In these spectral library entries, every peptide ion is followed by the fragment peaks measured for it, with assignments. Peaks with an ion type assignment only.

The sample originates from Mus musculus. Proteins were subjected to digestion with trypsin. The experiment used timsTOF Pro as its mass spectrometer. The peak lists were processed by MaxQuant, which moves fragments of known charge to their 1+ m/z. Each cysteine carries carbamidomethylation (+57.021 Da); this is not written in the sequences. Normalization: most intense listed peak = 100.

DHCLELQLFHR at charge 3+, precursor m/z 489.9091
253.09	12	b2
274.12	3	CL internal
312.18	14	y2
342.19	7	y5-NH3++
385.13	3	a3
385.15	2	CLE-H2O internal
395.11	6	b3-H2O
403.16	7	CLE internal
413.12	27	b3
459.25	78	y3
508.19	3	b4-H2O
526.21	30	b4
540.22	6	HCLE internal
555.30	4	y4-NH3
572.33	73	y4
608.32	7	y9++
627.25	9	a5
637.24	7	b5-H2O
655.25	100	b5
683.36	46	y5-NH3
700.39	40	y5
740.34	3	a6
750.32	3	b6-H2O
768.33	37	b6
796.45	3	y6-NH3
813.47	19	y6
878.38	3	b7-H2O
896.39	13	b7
925.48	5	y7-NH3
1055.60	2	y8
1467.71	11	p
Confidence: 99%

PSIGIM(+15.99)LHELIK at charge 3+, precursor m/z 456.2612
298.18	25	b3
502.32	56	y4
635.36	42	y11++
639.38	31	y5
728.40	32	b7
752.47	29	y6
835.50	24	y7-CH4SO
865.47	46	b8
899.51	100	y7
Confidence: 95%

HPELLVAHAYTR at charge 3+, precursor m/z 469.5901
227.10	8	PE internal
259.14	5	y2-NH3
308.17	7	VAH internal
340.18	35	PEL internal
346.15	15	b3-H2O
364.16	7	b3
409.22	8	y7++
439.23	37	y3
453.27	31	PELL internal
459.24	5	b4-H2O
477.24	31	b4
510.27	100	y4
562.34	11	a5
572.32	19	b5-H2O
590.33	35	b5
630.30	18	y5-NH3
647.32	93	y5
671.39	11	b6-H2O
689.39	26	b6
718.36	80	y6
742.42	5	b7-H2O
760.44	28	b7
817.43	51	y7
930.52	41	y8
1043.60	12	y9
Confidence: 99%

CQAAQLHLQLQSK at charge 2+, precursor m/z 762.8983
289.10	4	b2
360.13	5	b3
362.20	2	y3
431.17	2	b4
475.29	3	y4
559.23	3	b5
583.33	1	y10++
586.32	2	y5-NH3
603.35	3	y5
716.43	3	y6
809.37	4	b7
853.49	8	y7
922.45	2	b8
966.58	2	y8
1050.51	3	b9
1094.63	3	y9
1163.60	4	b10
1236.70	5	y11
1524.79	100	p
Confidence: 99%

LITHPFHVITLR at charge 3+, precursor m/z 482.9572
328.22	5	b3
369.73	5	y6++
382.18	10	HPF internal
389.25	7	y3
465.28	6	b4
491.80	13	y8++
492.30	14	y8++ isotope
502.33	47	y4
594.34	5	PFHVI internal
601.40	63	y5
695.39	7	PFHVIT internal
721.44	5	y6-NH3
738.46	48	y6
846.46	4	b7
885.53	15	y7
982.58	100	y8
1333.78	10	y11
Confidence: 99%